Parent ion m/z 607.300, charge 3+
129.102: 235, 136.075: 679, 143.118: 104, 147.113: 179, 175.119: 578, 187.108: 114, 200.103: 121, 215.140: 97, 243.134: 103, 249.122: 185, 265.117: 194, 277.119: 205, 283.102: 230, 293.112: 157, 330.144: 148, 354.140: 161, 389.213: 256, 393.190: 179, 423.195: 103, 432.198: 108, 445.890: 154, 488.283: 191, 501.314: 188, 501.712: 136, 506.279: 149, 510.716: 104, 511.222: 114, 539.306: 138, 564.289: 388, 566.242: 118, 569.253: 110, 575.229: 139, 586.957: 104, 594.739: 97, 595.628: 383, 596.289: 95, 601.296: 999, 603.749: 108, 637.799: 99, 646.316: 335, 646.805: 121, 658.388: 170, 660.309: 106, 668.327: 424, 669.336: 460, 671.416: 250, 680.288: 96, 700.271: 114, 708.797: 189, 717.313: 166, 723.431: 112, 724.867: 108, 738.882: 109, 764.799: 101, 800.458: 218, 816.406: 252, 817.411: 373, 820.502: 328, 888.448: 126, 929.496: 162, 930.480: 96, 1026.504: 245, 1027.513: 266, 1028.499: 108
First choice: EGNALPVTAEEGINVIR with a calcium ion in place of two protons (+37.947 Da) (unlocalised)
Assignment confidence: uncertain
Fragment ions: 175.119 (y1) | 283.102 (b3-H2O) | 354.140 (b4-H2O) | 501.314 (y4) | 601.296 (precursor-H2O+++) | 668.327 (y12++) | 671.416 (y6) | 724.867 (y13++) | 800.458 (y7) | 817.411 (y15++)

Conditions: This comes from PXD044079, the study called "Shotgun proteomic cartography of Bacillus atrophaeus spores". Sample source (organism): Bacillus atrophaeus ATCC 9372. Conditions of this sample: strain: ATCC 9372; material: spores; extract: SDS-PAGE single band, trypsin digest. The proteins had been digested by trypsin. Measurements were performed with Q Exactive HF as the instrument.